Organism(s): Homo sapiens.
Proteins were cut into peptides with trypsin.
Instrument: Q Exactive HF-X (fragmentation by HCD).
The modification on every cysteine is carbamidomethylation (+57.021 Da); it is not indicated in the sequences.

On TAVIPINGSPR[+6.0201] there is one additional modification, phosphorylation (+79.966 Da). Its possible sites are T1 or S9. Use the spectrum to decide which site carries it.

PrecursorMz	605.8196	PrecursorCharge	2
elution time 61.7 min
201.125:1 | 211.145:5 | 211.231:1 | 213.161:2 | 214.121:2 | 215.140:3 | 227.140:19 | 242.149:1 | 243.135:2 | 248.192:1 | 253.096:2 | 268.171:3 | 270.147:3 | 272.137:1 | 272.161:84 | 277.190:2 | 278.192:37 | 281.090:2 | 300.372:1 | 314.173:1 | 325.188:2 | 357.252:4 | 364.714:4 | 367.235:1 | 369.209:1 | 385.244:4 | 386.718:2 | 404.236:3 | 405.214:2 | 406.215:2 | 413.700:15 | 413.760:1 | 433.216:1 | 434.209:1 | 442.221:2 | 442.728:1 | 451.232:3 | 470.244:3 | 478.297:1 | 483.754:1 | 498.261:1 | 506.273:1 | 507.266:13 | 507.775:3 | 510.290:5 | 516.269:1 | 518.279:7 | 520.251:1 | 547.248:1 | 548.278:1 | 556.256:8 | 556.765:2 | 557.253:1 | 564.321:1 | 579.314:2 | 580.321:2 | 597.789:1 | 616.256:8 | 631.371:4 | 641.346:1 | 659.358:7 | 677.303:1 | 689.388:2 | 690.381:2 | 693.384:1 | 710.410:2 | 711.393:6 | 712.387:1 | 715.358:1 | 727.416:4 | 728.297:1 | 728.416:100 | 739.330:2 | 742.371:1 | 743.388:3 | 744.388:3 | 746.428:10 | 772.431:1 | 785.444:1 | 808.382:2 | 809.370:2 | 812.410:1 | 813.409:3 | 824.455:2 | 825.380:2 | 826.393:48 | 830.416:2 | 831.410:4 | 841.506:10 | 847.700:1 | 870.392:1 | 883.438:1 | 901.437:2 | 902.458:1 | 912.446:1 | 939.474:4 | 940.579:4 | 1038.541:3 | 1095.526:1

The evidence from b3 at 272.161, y7^2 at 413.700 and y7 at 826.393 fits S9 and not T1. The location is S9: TAVIPINGS[+79.9663]PR[+6.0201].

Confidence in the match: 99%
Interpreted peaks: 278.19: y2, 616.26: y5, 826.39: y7, 413.70: y7^2, 939.47: y8, 470.24: y8^2, 1038.54: y9, 272.16: b3, 385.24: b4, 404.24: y4-H3PO4, 518.28: y5-H3PO4, 728.42: y7-H3PO4, 808.38: y7-H2O, 809.37: y7-NH3, 364.71: y7-H3PO4^2, 841.51: y8-H3PO4, 367.24: b4-H2O, 357.25: a4, 211.15: IP internal, 213.16: VI internal, 325.19: PIN internal